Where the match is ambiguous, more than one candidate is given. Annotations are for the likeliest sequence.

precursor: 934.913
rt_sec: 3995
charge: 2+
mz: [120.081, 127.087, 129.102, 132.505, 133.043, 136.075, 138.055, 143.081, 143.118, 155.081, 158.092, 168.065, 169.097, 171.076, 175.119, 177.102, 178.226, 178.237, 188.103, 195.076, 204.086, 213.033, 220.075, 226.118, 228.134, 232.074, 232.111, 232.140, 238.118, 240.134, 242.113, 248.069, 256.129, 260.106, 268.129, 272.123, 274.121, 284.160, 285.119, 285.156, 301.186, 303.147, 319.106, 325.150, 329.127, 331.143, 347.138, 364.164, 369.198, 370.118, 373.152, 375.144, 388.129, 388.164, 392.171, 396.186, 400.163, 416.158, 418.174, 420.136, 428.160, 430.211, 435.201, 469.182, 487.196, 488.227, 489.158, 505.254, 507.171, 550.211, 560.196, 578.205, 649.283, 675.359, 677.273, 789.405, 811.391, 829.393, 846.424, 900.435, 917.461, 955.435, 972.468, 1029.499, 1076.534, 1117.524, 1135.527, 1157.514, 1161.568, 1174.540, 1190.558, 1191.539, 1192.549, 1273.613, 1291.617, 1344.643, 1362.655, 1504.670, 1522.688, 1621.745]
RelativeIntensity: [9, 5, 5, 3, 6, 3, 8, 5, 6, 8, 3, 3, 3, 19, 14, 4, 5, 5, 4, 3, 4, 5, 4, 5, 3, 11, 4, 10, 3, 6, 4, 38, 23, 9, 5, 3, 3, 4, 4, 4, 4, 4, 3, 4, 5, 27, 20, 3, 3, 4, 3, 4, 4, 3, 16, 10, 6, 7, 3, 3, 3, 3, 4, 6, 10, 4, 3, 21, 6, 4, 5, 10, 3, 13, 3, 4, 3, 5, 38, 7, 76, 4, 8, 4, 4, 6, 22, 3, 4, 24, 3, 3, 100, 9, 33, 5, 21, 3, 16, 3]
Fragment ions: 175.12 [y1]; 232.14 [y2]; 392.17 [y3]; 505.25 [y4]; 675.36 [y6]; 789.41 [y7]; 846.42 [y8]; 917.46 [y9]; 1135.53 [y10]; 1192.55 [y11]; 1291.62 [y12]; 1362.66 [y13]; 1522.69 [y14]; 1621.75 [y15]; 248.07 [b2]; 347.14 [b3]; 507.17 [b4]; 578.21 [b5]; 677.27 [b6]; 158.09 [y1-NH3]; 375.14 [y3-NH3]; 488.23 [y4-NH3]; 829.39 [y8-NH3]; 900.44 [y9-NH3]; 329.13 [b3-H2O]; 489.16 [b4-H2O]; 560.20 [b5-H2O]; 220.08 [a2]; 550.21 [a5]; 649.28 [a6]; 228.13 [int(AVG)]; 232.07 [int(C(+57.02)A)]; 232.11 [int(C(+57.02)V-CO)]; 260.11 [int(C(+57.02)V)]; 274.12 [int(LC(+57.02))]; 285.16 [int(NGI)]; 331.14 [int(VC(+57.02)A)]; 388.16 [int(C(+57.02)AVG)]; 420.14 [int(C(+57.02)VC(+57.02))]; 430.21 [int(VC(+57.02)AV)]; 133.04 [imm. C(cam)]
Call: SC(+57.02)VC(+57.02)AVGW(+31.99)AGNGILC(+57.02)GR
Estimated probability: 0.90
Other candidates: nothing close
Molecular formula: C75H121N25O25S3 | Precursor neutral mass: 1867.811 Da

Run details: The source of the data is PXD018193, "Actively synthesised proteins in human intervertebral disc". The sample comes from Homo sapiens. Experimental condition: material: annulus fibrosus; treatment: ex vivo explant culture with heavy arginine and lysine in hypoxia (1% oxygen); time: 7 days; medium: arginine- and lysine-free alpha-MEM with 10% dialysed FBS, Arg6 and Lys4. Proteins were cut into peptides with trypsin. How were the spectra acquired? On Orbitrap Fusion Lumos, using HCD.